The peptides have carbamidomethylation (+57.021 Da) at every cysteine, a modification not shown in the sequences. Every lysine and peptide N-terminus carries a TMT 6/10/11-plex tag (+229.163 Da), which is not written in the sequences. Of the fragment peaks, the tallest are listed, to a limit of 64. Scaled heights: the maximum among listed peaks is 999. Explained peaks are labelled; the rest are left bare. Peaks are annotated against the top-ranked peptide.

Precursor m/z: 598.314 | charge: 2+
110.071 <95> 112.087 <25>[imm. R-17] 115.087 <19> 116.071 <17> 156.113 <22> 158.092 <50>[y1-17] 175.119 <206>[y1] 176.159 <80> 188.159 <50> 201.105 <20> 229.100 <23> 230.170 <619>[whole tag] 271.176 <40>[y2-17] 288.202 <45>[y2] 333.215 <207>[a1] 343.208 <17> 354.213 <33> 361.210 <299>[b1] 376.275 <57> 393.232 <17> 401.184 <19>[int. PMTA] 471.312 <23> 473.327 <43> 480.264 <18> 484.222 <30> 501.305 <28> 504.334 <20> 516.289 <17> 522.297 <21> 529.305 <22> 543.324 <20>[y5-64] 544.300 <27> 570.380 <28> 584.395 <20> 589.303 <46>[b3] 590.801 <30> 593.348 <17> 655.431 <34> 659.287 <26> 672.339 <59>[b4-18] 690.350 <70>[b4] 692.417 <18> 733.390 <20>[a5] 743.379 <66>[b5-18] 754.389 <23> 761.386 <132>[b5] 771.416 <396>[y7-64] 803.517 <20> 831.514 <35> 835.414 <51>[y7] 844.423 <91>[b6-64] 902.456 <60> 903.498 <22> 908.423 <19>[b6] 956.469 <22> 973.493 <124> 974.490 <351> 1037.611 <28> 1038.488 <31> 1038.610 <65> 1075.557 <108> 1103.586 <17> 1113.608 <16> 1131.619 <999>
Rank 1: MPMTAM(ox)IR - confident
Elemental formula: C47[13C]4H91N12[15N]O13S3
Matched intensity: 47%
Bonds covered: 6 of 7
Species: Nematostella vectensis
Observed mass: 1194.613 Da
Order taken from the database: P2-M3

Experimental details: Species of origin: Nematostella vectensis. The digestion used trypsin. The instrument in this experiment was Q Exactive.